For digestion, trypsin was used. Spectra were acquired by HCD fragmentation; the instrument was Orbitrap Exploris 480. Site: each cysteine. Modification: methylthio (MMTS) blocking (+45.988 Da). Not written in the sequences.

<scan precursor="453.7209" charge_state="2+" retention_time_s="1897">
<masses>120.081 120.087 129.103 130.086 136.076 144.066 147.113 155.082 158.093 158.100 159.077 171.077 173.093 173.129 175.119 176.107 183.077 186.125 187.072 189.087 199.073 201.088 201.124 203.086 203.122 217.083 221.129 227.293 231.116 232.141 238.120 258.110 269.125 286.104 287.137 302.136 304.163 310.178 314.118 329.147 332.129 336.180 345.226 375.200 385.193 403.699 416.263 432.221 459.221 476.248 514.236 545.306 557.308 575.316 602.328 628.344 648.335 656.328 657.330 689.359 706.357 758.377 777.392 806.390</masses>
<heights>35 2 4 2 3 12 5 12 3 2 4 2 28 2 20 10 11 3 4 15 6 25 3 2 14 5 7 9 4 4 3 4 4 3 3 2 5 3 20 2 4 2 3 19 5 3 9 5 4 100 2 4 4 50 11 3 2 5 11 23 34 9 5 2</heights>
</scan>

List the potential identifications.
  EAMVTAER (99%)

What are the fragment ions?
  158.093 y_1-NH3
  173.093 a_2
  173.129 internal VT-CO
  175.119 y_1
  183.077 b_2-H2O
  201.088 b_2
  201.124 internal VT
  203.086 internal AM
  203.122 internal MV-CO
  231.116 internal MV
  287.137 y_2-NH3
  302.136 internal TAE
  304.163 y_2
  314.118 b_3-H2O
  332.129 b_3
  375.200 y_3
  459.221 y_4-NH3
  476.248 y_4
  514.236 b_5-H2O
  557.308 y_5-H2O
  575.316 y_5
  706.357 y_6
  777.392 y_7

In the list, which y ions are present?
y1, y2, y3, y4, y5, y6 and y7.